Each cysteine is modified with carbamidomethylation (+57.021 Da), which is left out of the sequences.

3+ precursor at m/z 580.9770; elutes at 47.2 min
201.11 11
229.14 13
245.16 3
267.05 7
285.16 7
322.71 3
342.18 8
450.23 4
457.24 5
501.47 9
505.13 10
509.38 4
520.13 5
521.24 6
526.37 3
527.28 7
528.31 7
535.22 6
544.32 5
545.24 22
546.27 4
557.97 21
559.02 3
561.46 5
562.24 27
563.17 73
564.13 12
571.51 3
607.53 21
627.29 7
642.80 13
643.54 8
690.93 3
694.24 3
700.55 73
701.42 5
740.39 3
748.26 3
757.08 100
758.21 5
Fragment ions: y13++ at 757.08, y12++ at 700.55, y10++ at 607.53, y9++ at 557.97, b2 at 229.14, y11++ at 642.80, a2 at 201.11, y13+++ at 505.13, y8++ at 501.47, b3 at 342.18, b6 at 627.29, b10++ at 544.32, b4 at 457.24, b7 at 740.39
Interpretation: DLLDAVLPHLYNETK
ID confidence: 0.99
Elemental formula: C79H125N19O25; Intensity explained: 56%; Observed mass: 1739.909 Da

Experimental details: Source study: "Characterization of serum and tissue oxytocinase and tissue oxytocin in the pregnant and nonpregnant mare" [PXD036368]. Taxon: Equus caballus. Cleavage enzyme: trypsin. Run on Orbitrap Fusion. Fragment masses are of low resolution, good to about 0.5 m/z.